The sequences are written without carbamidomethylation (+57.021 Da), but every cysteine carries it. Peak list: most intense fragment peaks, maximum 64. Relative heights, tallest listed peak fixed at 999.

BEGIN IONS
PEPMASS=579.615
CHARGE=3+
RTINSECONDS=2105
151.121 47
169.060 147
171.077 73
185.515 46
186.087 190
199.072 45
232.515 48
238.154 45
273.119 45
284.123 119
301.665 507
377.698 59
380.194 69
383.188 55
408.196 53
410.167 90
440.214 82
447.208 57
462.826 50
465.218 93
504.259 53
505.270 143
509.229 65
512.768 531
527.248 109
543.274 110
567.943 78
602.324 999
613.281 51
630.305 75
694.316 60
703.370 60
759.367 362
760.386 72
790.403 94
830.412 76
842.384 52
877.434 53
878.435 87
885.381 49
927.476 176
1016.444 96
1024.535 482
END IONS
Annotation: 505.270: y5, 602.324: y6, 301.665: y6 2+, 703.370: y7, 790.403: y8, 877.434: y9, 543.274: b5, 630.305: b6, 171.077: b3-H2O 2+, 613.281: b6-NH3, 842.384: b8-H2O, 1016.444: b10-H2O
What it could be:
1. KDDLASETSSTPGTATR: 99%
Mods: none
Explained intensity: 40%
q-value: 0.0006
Source protein: Ribosomal L1 domain-containing protein 1 (Rsl1d1, G3GWL7)
Position in protein: 306-322
Taxon: Cricetulus griseus

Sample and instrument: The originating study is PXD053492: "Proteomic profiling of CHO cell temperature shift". Organism: Cricetulus griseus. Sample conditions: strain: CHO-K1 (monoclonal antibody producing); material: cells; medium: SFM-II; treatment: temperature shift to 31 °C. The proteins underwent trypsin digestion. Fragmentation: HCD; instrument: Orbitrap Eclipse.